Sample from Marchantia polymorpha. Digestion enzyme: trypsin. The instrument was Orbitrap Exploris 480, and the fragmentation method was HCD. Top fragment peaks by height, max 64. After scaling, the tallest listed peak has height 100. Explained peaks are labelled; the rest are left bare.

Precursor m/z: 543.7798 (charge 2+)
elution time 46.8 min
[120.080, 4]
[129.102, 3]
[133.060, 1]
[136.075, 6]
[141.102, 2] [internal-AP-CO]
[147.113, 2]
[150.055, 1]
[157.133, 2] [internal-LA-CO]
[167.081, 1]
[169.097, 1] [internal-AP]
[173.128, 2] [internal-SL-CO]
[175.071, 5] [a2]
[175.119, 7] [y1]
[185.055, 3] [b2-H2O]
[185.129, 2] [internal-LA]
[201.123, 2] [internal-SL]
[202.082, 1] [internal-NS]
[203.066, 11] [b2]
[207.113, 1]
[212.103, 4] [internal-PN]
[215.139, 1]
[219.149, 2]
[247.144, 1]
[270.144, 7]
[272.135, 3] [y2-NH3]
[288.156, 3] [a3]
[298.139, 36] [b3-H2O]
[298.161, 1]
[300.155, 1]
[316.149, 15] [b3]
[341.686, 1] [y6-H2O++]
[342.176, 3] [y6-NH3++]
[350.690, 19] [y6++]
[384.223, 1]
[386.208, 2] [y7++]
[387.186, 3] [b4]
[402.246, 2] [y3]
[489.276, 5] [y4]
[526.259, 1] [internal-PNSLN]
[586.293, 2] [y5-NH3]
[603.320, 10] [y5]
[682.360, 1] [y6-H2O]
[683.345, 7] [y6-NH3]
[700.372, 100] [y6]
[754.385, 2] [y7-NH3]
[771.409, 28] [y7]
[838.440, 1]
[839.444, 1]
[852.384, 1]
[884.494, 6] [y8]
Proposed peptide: DSLAPNSLNR
Match probability: 0.99
Chemical formula: C44H75N15O17
Monoisotopic mass: 1085.5465 Da
Mass error: -1.4 ppm
Intensity explained: 89%
Bond coverage: 7 of 9
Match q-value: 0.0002
From protein: Cation efflux protein transmembrane domain-containing protein (AXG93_4324s1050, A0A176VZW9)
Location: 353-362
Neutral mass: 1085.545 Da